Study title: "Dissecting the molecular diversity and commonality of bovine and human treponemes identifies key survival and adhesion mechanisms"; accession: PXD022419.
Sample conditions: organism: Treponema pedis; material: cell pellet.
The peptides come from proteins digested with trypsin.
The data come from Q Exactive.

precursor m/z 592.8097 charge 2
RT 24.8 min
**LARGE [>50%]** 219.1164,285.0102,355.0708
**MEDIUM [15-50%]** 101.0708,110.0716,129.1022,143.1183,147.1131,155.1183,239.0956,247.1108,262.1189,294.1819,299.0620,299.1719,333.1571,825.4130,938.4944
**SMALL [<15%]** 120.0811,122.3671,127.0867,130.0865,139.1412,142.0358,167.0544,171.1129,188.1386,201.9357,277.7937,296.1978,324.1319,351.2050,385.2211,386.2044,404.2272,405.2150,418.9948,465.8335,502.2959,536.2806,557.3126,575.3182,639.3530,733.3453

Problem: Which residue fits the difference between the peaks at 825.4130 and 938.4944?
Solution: A difference of 113.0814 is observed; it matches leucine or isoleucine (L/I), residue mass 113.0841.

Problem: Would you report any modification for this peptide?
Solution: Yes, it carries oxidation on M1.

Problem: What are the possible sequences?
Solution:
  M[Oxidation]VLGEHVQQK (prob. 0.99)

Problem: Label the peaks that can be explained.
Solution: Q immonium = 101.0708, H immonium = 110.0716, y_1-H2O = 129.1022, y_1-NH3 = 130.0865, y_1 = 147.1131, a_2 = 219.1164, b_2 = 247.1108, b_3-CH4SO = 296.1978, b_6-H2O++ = 333.1571, y_3-NH3 = 386.2044, y_4 = 502.2959, y_5 = 639.3530, y_7 = 825.4130, y_8 = 938.4944

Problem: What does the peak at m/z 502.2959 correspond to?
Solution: m/z: 502.2959 | Ion: y_4 | Description: the last 4 residues (VQQK), charge 1+

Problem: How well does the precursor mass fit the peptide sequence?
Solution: The expected m/z is 592.8082, making the error +2.4 ppm.

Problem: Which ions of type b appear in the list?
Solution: b2.